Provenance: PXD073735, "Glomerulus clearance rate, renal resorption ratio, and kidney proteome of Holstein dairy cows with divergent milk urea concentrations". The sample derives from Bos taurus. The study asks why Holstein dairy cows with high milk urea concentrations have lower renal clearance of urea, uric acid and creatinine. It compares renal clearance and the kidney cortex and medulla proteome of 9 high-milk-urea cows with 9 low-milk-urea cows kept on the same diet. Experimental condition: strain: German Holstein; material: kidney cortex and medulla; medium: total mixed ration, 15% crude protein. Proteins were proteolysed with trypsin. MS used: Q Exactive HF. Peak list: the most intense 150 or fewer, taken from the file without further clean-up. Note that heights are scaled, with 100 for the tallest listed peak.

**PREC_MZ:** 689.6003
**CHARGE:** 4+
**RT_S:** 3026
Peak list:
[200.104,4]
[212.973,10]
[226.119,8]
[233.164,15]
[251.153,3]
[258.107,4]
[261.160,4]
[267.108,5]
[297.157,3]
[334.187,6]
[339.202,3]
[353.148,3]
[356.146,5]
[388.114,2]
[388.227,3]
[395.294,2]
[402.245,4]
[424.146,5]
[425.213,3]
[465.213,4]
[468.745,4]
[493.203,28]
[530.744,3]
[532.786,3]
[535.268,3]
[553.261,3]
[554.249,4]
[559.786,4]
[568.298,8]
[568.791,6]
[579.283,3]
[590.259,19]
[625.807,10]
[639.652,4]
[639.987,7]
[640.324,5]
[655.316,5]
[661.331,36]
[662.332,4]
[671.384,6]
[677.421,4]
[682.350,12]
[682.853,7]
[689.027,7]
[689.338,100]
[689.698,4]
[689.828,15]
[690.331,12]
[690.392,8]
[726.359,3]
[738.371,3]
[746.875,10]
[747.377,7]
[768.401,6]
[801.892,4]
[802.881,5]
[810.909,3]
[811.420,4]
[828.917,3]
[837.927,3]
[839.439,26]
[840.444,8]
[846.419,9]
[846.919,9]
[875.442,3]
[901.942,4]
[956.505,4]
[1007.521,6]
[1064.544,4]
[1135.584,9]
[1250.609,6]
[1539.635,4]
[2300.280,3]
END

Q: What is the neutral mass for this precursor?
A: The calculation (m/z − 1.00728) × 4 returns 2754.372 Da.

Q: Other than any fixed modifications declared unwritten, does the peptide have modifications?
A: None to report.

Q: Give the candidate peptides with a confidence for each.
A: FLQEHLAPQAQEIDQSNEFKNLR - high

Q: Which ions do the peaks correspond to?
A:
200.104  internal-QA
226.119  internal-PQ
233.164  a2
258.107  internal-QE
261.160  b2
267.108  internal-EH
297.157  internal-APQ
339.202  y5++
402.245  y3
425.213  internal-PQAQ
468.745  b8++
532.786  b9++
559.786  b10-NH3++
568.298  b10++
625.807  y10++
639.652  y16+++
639.987  y16+++ iso1
640.324  y16+++ iso2
655.316  b5
682.350  y11++
682.853  y11++ iso1
738.371  y12-NH3++
746.875  y12++
747.377  y12++ iso1
768.401  b6
801.892  b14-H2O++
810.909  b14++
839.439  b7
840.444  b7 iso1
846.419  y14++
846.919  y14++ iso1
901.942  y15-NH3++
1007.521  y8
1064.544  b9
1135.584  b10
1250.609  y10

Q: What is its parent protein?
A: Isovaleryl-CoA dehydrogenase, mitochondrial (IVD, Q3SZI8), residues 59 to 81.

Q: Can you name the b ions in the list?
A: b2, b5, b6, b7, b8, b9, b10 and b14.

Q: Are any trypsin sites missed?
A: 1 found, after K20.